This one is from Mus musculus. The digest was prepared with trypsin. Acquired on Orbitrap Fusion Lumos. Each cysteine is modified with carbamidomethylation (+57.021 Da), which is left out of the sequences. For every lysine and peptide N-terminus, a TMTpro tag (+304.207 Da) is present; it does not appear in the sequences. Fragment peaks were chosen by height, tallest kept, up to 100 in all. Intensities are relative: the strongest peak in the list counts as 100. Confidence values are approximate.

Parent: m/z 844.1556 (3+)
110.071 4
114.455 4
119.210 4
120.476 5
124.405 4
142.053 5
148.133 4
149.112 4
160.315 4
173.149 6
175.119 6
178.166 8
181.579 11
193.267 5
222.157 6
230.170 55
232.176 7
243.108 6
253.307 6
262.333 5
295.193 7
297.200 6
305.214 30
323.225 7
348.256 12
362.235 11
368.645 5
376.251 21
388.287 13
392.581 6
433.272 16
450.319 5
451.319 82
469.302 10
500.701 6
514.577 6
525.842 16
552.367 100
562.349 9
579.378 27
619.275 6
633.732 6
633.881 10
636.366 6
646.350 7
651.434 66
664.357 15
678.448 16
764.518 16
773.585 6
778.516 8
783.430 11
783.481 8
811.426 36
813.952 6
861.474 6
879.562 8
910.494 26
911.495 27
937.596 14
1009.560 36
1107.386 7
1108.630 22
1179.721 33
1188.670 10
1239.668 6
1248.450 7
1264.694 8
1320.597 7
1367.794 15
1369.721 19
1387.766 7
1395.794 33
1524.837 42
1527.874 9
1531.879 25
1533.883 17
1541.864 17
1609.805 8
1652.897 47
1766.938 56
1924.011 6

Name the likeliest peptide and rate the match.
1. AKEIESEEQNLVTK - very strong

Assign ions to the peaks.
243.108 -> internal QN; 305.214 -> whole tag; 348.256 -> a1+; 376.251 -> b1+; 451.319 -> y1+; 469.302 -> b3++; 525.842 -> b4++; 552.367 -> y2+; 562.349 -> internal KE; 633.881 -> b6++; 651.434 -> y3+; 764.518 -> y4+; 937.596 -> b3+; 1179.721 -> b5+; 1264.694 -> y8+; 1367.794 -> a7+; 1395.794 -> b7+; 1524.837 -> b8+; 1652.897 -> b9+; 1766.938 -> b10+

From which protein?
Delta(14)-sterol reductase LBR (Lbr, Q3U9G9), residues 187 to 200.

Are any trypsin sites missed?
Number missed: 1, directly after K2.